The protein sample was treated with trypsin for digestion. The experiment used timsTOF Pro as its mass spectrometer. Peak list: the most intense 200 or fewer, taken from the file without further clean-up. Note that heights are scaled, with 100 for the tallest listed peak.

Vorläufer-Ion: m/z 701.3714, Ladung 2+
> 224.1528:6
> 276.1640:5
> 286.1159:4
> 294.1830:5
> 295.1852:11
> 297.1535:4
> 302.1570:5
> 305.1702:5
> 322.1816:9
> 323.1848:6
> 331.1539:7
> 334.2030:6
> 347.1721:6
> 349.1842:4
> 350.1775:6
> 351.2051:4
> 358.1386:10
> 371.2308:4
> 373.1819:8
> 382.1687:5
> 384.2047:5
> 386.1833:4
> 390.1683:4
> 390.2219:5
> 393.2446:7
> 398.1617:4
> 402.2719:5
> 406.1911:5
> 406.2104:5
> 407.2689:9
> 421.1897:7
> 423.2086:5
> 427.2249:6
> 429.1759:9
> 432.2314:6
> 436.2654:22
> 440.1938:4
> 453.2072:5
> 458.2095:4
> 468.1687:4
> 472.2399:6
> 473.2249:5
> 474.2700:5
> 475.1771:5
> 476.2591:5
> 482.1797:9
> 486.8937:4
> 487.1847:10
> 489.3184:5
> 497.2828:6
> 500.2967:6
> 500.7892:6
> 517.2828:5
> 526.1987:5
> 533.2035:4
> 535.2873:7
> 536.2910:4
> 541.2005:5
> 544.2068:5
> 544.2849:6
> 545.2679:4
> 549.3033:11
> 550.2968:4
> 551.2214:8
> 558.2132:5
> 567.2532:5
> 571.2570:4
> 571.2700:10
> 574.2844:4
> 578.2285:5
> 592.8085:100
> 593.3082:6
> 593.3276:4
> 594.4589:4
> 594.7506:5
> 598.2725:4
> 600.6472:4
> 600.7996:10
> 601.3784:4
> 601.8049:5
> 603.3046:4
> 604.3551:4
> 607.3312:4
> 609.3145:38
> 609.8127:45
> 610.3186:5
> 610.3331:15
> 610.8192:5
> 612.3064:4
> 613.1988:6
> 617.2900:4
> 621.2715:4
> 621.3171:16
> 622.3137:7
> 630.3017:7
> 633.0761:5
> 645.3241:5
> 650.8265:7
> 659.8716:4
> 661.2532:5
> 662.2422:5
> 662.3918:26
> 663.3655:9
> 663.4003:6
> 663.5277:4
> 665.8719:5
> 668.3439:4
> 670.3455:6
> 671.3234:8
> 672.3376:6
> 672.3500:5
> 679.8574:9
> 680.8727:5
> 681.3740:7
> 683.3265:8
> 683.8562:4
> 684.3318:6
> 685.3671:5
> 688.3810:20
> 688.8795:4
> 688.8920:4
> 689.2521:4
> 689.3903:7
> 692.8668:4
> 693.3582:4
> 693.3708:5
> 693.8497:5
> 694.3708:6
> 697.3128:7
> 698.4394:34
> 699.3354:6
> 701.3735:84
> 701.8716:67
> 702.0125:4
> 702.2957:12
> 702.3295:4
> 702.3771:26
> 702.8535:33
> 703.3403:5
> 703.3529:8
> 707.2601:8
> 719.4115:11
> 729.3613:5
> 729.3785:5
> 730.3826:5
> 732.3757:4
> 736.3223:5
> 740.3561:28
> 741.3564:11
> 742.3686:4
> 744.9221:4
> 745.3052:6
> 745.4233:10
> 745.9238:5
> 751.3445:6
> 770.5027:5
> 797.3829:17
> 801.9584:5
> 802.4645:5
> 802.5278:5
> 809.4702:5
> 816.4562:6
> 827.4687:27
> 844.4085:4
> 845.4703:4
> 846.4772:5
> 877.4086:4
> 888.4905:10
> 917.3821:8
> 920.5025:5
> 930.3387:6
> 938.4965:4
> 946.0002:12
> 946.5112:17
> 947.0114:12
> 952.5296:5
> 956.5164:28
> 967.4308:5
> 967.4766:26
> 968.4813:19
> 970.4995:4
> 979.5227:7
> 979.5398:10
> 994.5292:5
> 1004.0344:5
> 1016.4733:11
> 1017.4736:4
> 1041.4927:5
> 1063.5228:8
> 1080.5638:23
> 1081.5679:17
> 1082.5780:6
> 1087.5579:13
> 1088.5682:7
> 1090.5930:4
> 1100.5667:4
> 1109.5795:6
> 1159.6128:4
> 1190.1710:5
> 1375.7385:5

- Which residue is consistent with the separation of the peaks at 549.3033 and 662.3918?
  Between the peaks lies a gap of 113.0885, matching leucine or isoleucine (L/I), for which the residue mass is 113.0841.

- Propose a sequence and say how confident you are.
  LAHLNLGPYEFK
Confidence: firm

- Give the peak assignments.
  294.1830 y2, 683.3265 y5, 740.3561 y6, 427.2249 y7²⁺, 967.4766 y8, 1080.5638 y9, 609.3145 y10²⁺, 322.1816 b3, 549.3033 b5, 662.3918 b6, 719.4115 b7, 816.4562 b8, 979.5398 b9, 406.1911 y3-NH3, 1063.5228 y9-NH3, 600.7996 y10-NH3²⁺, 351.2051 b7-H2O²⁺, 692.8668 prec-NH3²⁺, 701.3735 prec²⁺, 609.8127 y10²⁺ isotope, 610.3186 y10²⁺ 2nd isotope, 610.8192 y10²⁺ 3rd isotope, 663.4003 b6 isotope, 684.3318 y5 isotope, 693.3708 prec-NH3²⁺ isotope, 701.8716 prec²⁺ isotope, 741.3564 y6 isotope, 968.4813 y8 isotope, 1081.5679 y9 isotope, 1082.5780 y9 2nd isotope

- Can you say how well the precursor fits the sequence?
  Since the calculated m/z is 701.3799, the error works out to -12.1 ppm.

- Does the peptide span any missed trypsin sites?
  No, none.